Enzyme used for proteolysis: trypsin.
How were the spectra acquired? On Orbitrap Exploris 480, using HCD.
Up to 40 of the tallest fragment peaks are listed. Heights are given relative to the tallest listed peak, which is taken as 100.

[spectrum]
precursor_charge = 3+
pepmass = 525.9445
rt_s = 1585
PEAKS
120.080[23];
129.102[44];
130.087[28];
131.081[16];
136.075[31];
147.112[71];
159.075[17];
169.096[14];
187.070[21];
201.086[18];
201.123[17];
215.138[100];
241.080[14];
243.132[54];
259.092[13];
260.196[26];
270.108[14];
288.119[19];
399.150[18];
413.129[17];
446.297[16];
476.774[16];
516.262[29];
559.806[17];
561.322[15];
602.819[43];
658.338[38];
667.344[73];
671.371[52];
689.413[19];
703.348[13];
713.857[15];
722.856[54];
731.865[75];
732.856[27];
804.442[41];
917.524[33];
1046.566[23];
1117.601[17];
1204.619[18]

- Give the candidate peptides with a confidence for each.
  1. IEESAEIDKDSVIK (confidence 99%)

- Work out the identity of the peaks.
  y1-H2O 129.102; y1-NH3 130.087; internal-SA-CO 131.081; y1 147.112; internal-SA 159.075; internal-AE 201.086; a2 215.138; internal-EE-H2O 241.080; b2 243.132; internal-EE 259.092; y2 260.196; internal-ESA-H2O 270.108; internal-ESA 288.119; y4 446.297; y5 561.322; y11^2 602.819; y12-H2O^2 658.338; y12^2 667.344; y6 689.413; y13-H2O^2 722.856; y13^2 731.865; y7 804.442; y8 917.524; y9 1046.566; y10 1117.601; y11 1204.619

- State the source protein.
  Translation initiation factor eIF2B subunit gamma (eif-2Bgamma, P80361), residues 308 to 321.